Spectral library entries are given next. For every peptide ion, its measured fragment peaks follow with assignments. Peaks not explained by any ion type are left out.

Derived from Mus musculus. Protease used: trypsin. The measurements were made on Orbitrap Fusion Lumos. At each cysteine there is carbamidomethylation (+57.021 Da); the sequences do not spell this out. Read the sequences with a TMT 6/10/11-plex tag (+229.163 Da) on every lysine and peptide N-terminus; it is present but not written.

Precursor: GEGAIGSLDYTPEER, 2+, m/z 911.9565
136.076 48 immonium Y
158.092 21 y1-NH3
175.119 88 y1
199.108 11 int(TP)
227.103 24 int(PE)
230.170 100 whole tag
265.118 12 int(YT)
287.192 11 b1
304.162 61 y2
328.150 12 int(TPE)
373.173 13 int(GSLD)
388.241 28 a2
416.234 22 b2
473.256 45 b3
513.230 33 y4-NH3
516.298 45 a4
530.257 35 y4
544.293 97 b4
629.381 27 a5
657.377 33 b5
714.400 22 b6
794.369 72 y6
801.431 23 b7
902.951 15 parent-H2O^2+
914.519 14 b8
1029.541 65 b9
1166.529 14 y10
1407.673 14 y13
How sure: 0.99

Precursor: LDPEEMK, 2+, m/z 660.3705
227.103 4 int(PE)
230.171 100 whole tag
315.260 17 a1
343.255 19 b1
356.146 7 int(PEE)
376.276 29 y1
458.281 95 b2
471.172 2 int(DPEE)
507.316 17 y2
618.349 2 y3-H2O
636.359 14 y3
656.382 3 a4
684.376 4 b4
765.400 4 y4
785.422 3 a5
813.418 9 b5
844.443 5 y5-H2O
862.453 71 y5
944.465 4 b6
977.479 8 y6
How sure: 0.99

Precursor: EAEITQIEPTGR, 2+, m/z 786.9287
158.093 33 y1-NH3
175.119 89 y1
230.170 100 whole tag
413.214 19 y4-NH3
559.292 49 b3
672.377 24 b4
773.423 22 b5
901.480 35 b6
1143.609 19 b8
1214.634 19 y11
How sure: 0.98

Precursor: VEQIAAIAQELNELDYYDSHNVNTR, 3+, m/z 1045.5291
136.076 14 immonium Y
157.134 4 int(IA-CO)
175.119 11 y1
185.129 9 int(IA)
200.103 17 int(AQ)
216.098 4 int(NT)
225.098 7 int(SH)
226.083 3 int(NE-H2O)
228.134 8 int(LN)
230.170 20 whole tag
240.098 5 int(EQ-H2O)
244.093 7 int(NE)
252.109 5 int(HN)
258.108 8 int(EQ)
276.167 5 y2
301.245 7 a1
313.187 5 int(QIA)
329.145 10 int(AQE)
329.239 12 b1
339.142 10 int(SHN)
373.183 4 y3-NH3
390.211 10 y3
458.282 21 b2
489.278 7 y4
558.345 9 a3
586.340 62 b3
603.321 14 y5
671.428 9 a4
699.424 44 b4
740.379 5 y6
742.467 5 a5
770.461 63 b5
809.401 4 y7-H2O
813.504 5 a6
827.413 37 y7
841.498 100 b6
942.440 11 y8
954.583 35 b7
1025.618 16 b8
1105.504 9 y9
1153.680 3 b9
1268.566 10 y10
1383.591 5 y11
How sure: 0.99